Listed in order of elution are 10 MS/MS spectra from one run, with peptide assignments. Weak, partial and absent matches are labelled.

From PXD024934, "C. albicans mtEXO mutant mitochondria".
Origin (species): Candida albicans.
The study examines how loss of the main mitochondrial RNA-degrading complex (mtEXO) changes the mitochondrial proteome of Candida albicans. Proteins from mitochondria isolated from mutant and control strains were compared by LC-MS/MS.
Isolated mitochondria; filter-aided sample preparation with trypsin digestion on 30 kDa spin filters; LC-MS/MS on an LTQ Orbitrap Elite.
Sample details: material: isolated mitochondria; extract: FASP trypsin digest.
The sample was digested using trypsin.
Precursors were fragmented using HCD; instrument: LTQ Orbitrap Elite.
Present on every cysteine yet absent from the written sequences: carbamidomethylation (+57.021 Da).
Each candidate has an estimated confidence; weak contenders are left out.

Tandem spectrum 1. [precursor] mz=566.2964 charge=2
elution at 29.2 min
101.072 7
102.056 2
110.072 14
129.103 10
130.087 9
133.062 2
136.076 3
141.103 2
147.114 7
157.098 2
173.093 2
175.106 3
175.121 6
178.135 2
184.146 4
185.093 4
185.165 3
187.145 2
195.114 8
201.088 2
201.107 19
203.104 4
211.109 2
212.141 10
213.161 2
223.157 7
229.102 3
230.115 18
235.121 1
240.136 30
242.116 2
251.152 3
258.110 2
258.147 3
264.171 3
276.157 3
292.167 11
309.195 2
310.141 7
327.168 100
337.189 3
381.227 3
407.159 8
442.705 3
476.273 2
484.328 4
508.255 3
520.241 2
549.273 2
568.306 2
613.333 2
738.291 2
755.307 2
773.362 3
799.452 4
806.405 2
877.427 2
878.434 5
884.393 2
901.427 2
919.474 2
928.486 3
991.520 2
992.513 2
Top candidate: TTESNNPIVR at M+1
Probability: 0.65
Measured neutral mass: 1130.578 Da (M+1 peak)
Interpreted peaks: y1 175.121, y4 484.328, y7 799.452, y8 928.486, b2 203.104, b2-H2O 185.093, a2 175.106, imm E 102.056

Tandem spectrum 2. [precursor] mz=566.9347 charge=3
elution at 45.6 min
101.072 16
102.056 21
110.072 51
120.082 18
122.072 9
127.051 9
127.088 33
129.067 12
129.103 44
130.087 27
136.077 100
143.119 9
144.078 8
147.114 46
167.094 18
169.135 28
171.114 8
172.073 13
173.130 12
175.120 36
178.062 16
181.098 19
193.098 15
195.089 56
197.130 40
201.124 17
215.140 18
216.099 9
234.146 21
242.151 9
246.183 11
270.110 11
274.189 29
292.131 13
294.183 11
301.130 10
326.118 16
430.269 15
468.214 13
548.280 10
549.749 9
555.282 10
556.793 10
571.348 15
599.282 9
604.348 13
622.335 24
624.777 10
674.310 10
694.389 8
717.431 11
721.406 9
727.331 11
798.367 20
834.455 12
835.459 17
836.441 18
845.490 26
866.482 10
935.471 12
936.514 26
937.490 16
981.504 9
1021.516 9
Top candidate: NGESLVYHAGDTGYSK at M+1
Probability: 0.99
PTMs: none
Molecular formula: C73H108N20O27
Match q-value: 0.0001
Protein: N-acetylphosphatidylethanolamine-hydrolyzing phospholipase D (CAALFM_C100470CA, Q5ABA9)
Position in protein: 317-332
Measured neutral mass: 1697.782 Da (M+1 peak)
Interpreted peaks: y1 147.114, y2 234.146, y5 555.282, y7 727.331, y8 798.367, y9++ 468.214, y10++ 549.749, y11++ 599.282, b2 172.073, y1-H2O 129.103, y1-NH3 130.087, a2 144.078, imm E 102.056, imm H 110.072, imm Y 136.077

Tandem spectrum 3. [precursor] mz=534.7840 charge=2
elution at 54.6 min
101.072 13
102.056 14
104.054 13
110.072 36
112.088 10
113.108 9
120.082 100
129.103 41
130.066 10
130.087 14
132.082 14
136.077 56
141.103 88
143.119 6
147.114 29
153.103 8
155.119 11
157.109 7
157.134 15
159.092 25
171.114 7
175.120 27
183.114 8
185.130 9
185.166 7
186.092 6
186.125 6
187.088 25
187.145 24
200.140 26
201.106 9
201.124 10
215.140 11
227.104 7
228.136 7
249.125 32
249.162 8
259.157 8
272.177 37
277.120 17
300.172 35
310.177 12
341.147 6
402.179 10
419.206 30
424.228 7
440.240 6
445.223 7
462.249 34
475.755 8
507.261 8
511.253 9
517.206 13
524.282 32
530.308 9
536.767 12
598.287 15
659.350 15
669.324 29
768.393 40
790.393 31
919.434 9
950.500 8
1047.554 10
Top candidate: LWVASSNYK at M+1
Probability: 0.99
PTMs: none
Molecular formula: C50H74N12O14
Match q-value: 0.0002
Protein: isoleucine--tRNA ligase (CAALFM_CR03400WA, A0A1D8PSG5)
Position in protein: 674-682
Measured neutral mass: 1067.553 Da (M+1 peak)
Interpreted peaks: y1 147.114, y2 310.177, y4 511.253, y5 598.287, y6 669.324, y7 768.393, b2 300.172, y1-H2O 129.103, y1-NH3 130.087, a2 272.177, imm Y 136.077, imm W 159.092

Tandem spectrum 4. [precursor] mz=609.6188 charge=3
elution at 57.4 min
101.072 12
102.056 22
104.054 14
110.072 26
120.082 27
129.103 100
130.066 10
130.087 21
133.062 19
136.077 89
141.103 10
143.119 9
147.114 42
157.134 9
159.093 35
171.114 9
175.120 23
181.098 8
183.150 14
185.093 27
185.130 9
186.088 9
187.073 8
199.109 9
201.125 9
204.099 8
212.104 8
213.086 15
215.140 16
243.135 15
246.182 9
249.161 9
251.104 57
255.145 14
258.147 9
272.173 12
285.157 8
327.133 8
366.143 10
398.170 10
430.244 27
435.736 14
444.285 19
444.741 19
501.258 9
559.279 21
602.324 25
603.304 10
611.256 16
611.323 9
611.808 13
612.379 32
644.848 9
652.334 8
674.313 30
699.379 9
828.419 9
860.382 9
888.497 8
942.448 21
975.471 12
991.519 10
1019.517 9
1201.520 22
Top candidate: DPNAVKPDEWDESAPR at M+1
Probability: 0.99
PTMs: none
Molecular formula: C78H116N22O29
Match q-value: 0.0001
Protein: Calnexin (CAALFM_C404090CA, A0A1D8PM03)
Position in protein: 282-297
Measured neutral mass: 1825.835 Da (M+1 peak)
Interpreted peaks: y1 175.120, y2 272.173, y4 430.244, y5 559.279, y6 674.313, y10 1201.520, b2 213.086, b3 327.133, b4 398.170, y2-NH3 255.145, a2 185.093, int(NAV) 285.157, imm E 102.056, imm W 159.093

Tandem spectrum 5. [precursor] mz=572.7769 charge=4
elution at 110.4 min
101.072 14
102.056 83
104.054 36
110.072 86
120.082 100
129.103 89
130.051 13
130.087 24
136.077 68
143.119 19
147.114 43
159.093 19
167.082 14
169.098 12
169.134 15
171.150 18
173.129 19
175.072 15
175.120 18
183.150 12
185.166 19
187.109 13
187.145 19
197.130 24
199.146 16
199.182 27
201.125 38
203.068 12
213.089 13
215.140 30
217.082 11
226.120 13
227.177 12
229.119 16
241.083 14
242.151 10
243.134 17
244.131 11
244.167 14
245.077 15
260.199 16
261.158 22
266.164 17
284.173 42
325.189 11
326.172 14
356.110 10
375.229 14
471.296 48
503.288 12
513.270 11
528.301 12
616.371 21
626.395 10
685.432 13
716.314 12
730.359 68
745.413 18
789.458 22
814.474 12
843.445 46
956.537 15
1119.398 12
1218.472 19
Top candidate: VDKDEEEEEDIIISDMLHK at M+1
Probability: 0.90
PTMs: none
Molecular formula: C96H155N23O39S
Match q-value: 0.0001
Protein: tRNA (Guanosine(18)-2'-O)-methyltransferase (CAALFM_C403830WA, A0A1D8PLX4)
Position in protein: 828-846
Measured neutral mass: 2287.078 Da (M+1 peak)
Interpreted peaks: y1 147.114, y2 284.173, y4 528.301, y6 730.359, y7 843.445, y8 956.537, b6 716.314, b10 1218.472, y1-H2O 129.103, y1-NH3 130.087, y2-H2O 266.164, b3-H2O 325.189, b3-NH3 326.172, a2 187.109, imm E 102.056, imm M 104.054, imm H 110.072

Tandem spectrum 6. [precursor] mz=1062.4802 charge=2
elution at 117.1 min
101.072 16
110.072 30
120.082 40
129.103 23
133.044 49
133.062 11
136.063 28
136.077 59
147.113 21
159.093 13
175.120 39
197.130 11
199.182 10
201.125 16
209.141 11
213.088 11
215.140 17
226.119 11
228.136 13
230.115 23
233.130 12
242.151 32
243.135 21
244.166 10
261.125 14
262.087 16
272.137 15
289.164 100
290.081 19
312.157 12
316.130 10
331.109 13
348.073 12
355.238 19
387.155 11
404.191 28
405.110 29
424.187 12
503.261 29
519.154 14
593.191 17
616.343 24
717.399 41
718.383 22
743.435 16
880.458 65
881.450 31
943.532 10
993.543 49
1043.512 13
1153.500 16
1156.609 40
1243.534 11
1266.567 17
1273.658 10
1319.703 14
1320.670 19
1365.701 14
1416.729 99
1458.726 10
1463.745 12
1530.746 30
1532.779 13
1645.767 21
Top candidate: STCEDNPYYLYTIVDNR at M+1
Probability: 0.99
PTMs: only the fixed ones
Molecular formula: C92H135N23O33S
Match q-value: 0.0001
Protein: Mea1p (MEA1, Q5ANI4)
Position in protein: 74-90
Measured neutral mass: 2122.946 Da (M+1 peak)
Interpreted peaks: y1 175.120, y2 289.164, y3 404.191, y4 503.261, y5 616.343, y6 717.399, y7 880.458, y8 993.543, y9 1156.609, y11 1416.729, b5 593.191, y2-NH3 272.137, b3-H2O 331.109, int(TI-H2O) 197.130, int(TI) 215.140, int(PY-CO) 233.130, int(PY) 261.125, int(TC) 262.087, int(CE) 290.081, int(CED) 405.110, int(PYY) 424.187, int(CEDN) 519.154, imm C(cam) 133.044, imm Y 136.077

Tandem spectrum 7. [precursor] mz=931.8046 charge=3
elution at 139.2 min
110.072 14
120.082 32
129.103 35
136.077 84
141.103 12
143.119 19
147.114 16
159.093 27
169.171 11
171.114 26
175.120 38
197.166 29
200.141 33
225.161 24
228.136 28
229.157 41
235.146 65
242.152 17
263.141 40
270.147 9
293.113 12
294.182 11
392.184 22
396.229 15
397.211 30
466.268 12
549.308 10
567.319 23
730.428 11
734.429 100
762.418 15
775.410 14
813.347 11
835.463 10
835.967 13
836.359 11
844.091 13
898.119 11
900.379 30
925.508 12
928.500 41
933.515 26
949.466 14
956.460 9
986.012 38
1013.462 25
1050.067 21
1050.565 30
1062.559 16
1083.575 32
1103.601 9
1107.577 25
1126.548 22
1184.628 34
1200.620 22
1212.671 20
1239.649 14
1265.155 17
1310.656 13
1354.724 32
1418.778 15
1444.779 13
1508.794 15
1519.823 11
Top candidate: VYEWDKDWSDVRPINLPFNIER at M+2
Probability: 0.99
PTMs: none
Molecular formula: C129H187N33O37
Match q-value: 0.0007
Protein: Uncharacterized protein (CAALFM_C102490CA, Q5AIB5)
Position in protein: 267-288
Measured neutral mass: 2792.392 Da (M+2 peak)
Interpreted peaks: y1 175.120, y6 775.410, y10 1212.671, y12++ 734.429, y14++ 835.463, y15++ 928.500, y16++ 986.012, y17++ 1050.067, y18++ 1107.577, y19++ 1200.620, y21+++ 898.119, b2 263.141, b3 392.184, y9-H2O++ 549.308, a2 235.146, int(IN-CO) 200.141, int(IN) 228.136, int(YE) 293.113, imm F 120.082, imm Y 136.077, imm W 159.093, y14++ 13C 835.967, y17++ 13C 1050.565

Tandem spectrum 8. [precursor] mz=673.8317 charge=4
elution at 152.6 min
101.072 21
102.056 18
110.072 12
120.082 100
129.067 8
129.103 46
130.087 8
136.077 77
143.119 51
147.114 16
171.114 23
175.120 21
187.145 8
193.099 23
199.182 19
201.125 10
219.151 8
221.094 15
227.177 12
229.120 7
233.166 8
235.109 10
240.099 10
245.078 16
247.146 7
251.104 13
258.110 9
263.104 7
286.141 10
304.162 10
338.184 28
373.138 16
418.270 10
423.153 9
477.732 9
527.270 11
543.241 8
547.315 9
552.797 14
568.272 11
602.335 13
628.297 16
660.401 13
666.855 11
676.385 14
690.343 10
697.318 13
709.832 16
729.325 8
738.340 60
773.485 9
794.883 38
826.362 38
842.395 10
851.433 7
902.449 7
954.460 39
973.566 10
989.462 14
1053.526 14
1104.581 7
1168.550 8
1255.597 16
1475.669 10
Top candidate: GIDEQLADFIIGYSDVKEETEYR at M+2
Probability: 0.99
PTMs: none
Molecular formula: C119H180N28O43
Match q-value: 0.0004
Protein: Mam33p (MAM33, A0A1D8PRG4)
Position in protein: 231-253
Measured neutral mass: 2691.298 Da (M+2 peak)
Interpreted peaks: y1 175.120, y2 338.184, y4 568.272, y5 697.318, y6 826.362, y7 954.460, y7++ 477.732, y8 1053.526, y8++ 527.270, y9 1168.550, y10 1255.597, y10++ 628.297, y11++ 709.832, y12 1475.669, y12++ 738.340, y13++ 794.883, y14++ 851.433, b2 171.114, b3 286.141, b5 543.241, b8 842.395, b9 989.462, y12-H2O++ 729.325, a2 143.119, int(GY-CO) 193.099, int(II-CO) 199.182, int(ID-CO) 201.125, int(GY) 221.094, int(II) 227.177, int(ID) 229.120, int(DF-CO) 235.109, int(EQ-H2O) 240.099, int(DE) 245.078, int(YS) 251.104, int(EQ) 258.110, int(DF) 263.104, int(DEQ) 373.138, int(GYSD) 423.153, imm Q 101.072, imm E 102.056, imm F 120.082, imm Y 136.077

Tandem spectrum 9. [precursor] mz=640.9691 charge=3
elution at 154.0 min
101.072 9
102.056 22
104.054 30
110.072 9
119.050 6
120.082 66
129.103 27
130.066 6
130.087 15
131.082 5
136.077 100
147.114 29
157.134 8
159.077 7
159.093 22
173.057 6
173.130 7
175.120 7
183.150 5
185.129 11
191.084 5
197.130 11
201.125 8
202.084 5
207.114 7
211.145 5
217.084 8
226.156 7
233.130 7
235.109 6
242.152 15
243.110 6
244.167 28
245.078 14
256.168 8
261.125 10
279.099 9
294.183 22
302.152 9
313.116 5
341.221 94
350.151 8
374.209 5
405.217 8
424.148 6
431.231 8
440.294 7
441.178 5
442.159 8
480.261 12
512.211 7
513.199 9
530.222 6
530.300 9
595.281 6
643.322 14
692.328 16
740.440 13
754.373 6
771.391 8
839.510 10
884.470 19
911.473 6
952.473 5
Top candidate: QNSEAYDEVLQYWFK at M+1
Probability: 0.99
PTMs: none
Molecular formula: C89H122N20O28
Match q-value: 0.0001
Protein: Mitochondrial 15S rRNA processing factor CCM1 (PPR4, A0A1D8PN34)
Position in protein: 192-206
Measured neutral mass: 1919.885 Da (M+1 peak)
Interpreted peaks: y1 147.114, y2 294.183, y3 480.261, y4 643.322, y5 771.391, y6 884.470, b2 243.110, b5 530.222, y1-H2O 129.103, y1-NH3 130.087, b3-NH3 313.116, b4-H2O 441.178, b4-NH3 442.159, b5-H2O 512.211, b5-NH3 513.199, a1 101.072, int(NS) 202.084, int(AY-CO) 207.114, int(SE) 217.084, int(AY) 235.109, int(LQ) 242.152, int(DE) 245.078, int(YD) 279.099, int(VLQ) 341.221, int(YW) 350.151, int(LQY) 405.217, imm E 102.056, imm F 120.082, imm Y 136.077, imm W 159.093

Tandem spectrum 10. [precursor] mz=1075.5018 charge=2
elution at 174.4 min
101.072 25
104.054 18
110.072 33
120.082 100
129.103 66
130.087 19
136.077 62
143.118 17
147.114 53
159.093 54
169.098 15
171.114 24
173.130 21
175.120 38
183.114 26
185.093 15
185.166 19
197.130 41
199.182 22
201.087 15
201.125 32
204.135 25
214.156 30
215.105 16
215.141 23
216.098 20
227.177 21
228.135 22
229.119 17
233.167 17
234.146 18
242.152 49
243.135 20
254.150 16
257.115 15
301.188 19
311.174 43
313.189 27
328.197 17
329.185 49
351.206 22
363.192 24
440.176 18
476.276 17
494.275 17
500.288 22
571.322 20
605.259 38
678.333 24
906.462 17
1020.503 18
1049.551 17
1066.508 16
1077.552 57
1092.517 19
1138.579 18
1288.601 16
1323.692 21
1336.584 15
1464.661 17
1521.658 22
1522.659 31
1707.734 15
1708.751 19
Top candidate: QLSLWGEAN[Deamidated]EDDISDITDK
Probability: 0.85
Also possible: QLSLWGEANEDDISDITDK at M+1 [0.10]
The 1 Da shift has two readings: isotope or deamidation.
PTMs: deamidation on N9
Molecular formula: C91H140N22O38
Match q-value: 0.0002
Protein: Lipid-binding protein (LSP1, Q59KV8)
Position in protein: 85-103
Measured neutral mass: 2148.989 Da
Interpreted peaks (best match): y1 147.114, y3 363.192, y4 476.276, y6 678.333, y8 906.462, y12 1336.584, y14 1522.659, y15 1708.751, b2 242.152, b3 329.185, y1-H2O 129.103, y1-NH3 130.087, b3-H2O 311.174, a1 101.072, a2 214.156, a3 301.188, precursor-H2O++ 1066.508, imm W 159.093